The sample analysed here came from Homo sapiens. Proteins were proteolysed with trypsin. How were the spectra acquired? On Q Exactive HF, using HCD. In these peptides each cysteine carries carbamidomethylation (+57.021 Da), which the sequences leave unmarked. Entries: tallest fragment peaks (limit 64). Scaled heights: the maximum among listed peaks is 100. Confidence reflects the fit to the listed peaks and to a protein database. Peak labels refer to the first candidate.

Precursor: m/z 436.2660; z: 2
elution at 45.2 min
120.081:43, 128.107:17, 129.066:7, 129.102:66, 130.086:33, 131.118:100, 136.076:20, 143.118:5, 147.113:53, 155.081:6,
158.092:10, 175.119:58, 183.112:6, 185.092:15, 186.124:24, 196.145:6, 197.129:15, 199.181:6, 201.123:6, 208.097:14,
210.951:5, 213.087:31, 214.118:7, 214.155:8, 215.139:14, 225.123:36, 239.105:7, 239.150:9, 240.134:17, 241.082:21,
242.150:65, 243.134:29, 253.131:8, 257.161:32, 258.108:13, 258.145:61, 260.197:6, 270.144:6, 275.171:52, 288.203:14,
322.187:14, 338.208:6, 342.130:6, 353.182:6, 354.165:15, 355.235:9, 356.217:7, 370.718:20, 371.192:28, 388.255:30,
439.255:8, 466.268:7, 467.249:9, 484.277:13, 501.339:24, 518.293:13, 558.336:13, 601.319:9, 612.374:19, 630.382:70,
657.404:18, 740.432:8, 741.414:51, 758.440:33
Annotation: y1-H2O at 129.102, y1-NH3 at 130.086, y1 at 147.113, a2 at 214.155, int. EL-CO at 215.139, b2-NH3 at 225.123, b2 at 242.150, int. EL at 243.134, y2-H2O at 257.161, int. QE at 258.108, y2-NH3 at 258.145, y2 at 275.171, int. ELI-H2O at 338.208, b3-H2O at 353.182, b3-NH3 at 354.165, int. LIQ at 355.235, int. ELI at 356.217, y6-H2O++ at 370.718, b3 at 371.192, y3 at 388.255, b4-H2O at 466.268, b4-NH3 at 467.249, b4 at 484.277, y4 at 501.339, y5-H2O at 612.374, y5 at 630.382, y6-H2O at 740.432, y6-NH3 at 741.414, y6 at 758.440
Proposed sequence: LQELIQK (confidence 90%)
Modified residues: none
Share of listed intensity explained: 59%
Backbone bonds with an ion: 6 of 6
Measured neutral mass: 870.517 Da
Order taken from the database: none